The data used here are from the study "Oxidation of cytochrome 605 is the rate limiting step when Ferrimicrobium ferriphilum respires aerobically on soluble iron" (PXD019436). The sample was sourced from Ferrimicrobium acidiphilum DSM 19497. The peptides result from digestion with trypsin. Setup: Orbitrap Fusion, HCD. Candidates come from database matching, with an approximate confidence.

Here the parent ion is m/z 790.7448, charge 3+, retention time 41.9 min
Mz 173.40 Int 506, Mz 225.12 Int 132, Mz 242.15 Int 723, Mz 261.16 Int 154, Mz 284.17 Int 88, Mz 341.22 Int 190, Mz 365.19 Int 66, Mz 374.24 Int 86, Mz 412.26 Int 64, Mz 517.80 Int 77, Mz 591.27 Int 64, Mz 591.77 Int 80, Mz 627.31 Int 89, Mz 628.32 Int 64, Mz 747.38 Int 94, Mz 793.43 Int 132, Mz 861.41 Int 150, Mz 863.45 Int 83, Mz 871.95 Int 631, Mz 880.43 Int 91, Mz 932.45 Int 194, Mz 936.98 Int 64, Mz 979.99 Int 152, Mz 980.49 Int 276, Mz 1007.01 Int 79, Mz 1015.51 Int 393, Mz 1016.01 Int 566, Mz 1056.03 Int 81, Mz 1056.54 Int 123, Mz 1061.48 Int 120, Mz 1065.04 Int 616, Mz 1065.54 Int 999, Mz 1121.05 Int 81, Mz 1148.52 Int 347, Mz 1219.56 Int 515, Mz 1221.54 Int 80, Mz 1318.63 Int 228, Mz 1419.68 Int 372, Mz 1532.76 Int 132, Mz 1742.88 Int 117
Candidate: IQVASEPILTVASEAAYDLDHK
Confidence: 99%
Mods: none
Chemical formula: C105H168N26O36
Precursor mass error: +0.5 ppm
Explained intensity: 80%
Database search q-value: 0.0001
Protein: Rod shape-determining protein MreB (mreB2, A0A0D8FV60)
Measured neutral mass: 2369.213 Da
Order not shown by the fragments: I1-Q2, S5-E6, P7-I8, A16-Y17, D18-D20, H21-K22
Annotated peaks: 225.12: b(2)-NH3 | 242.15: b(2) | 284.17: y(2) | 341.22: b(3) | 412.26: b(4) | 627.31: y(5) | 628.32: b(6) | 861.41: y(7) | 863.45: y(16)-NH3 2+ | 871.95: y(16) 2+ | 932.45: y(8) | 979.99: y(18) 2+ | 980.49: y(18) 2+ M+1 | 1015.51: y(19) 2+ | 1016.01: y(19) 2+ M+1 | 1056.03: y(20)-H2O 2+ | 1061.48: y(9) | 1065.04: y(20) 2+ | 1065.54: y(20) 2+ M+1 | 1148.52: y(10) | 1219.56: y(11) | 1318.63: y(12) | 1419.68: y(13) | 1532.76: y(14) | 1742.88: y(16)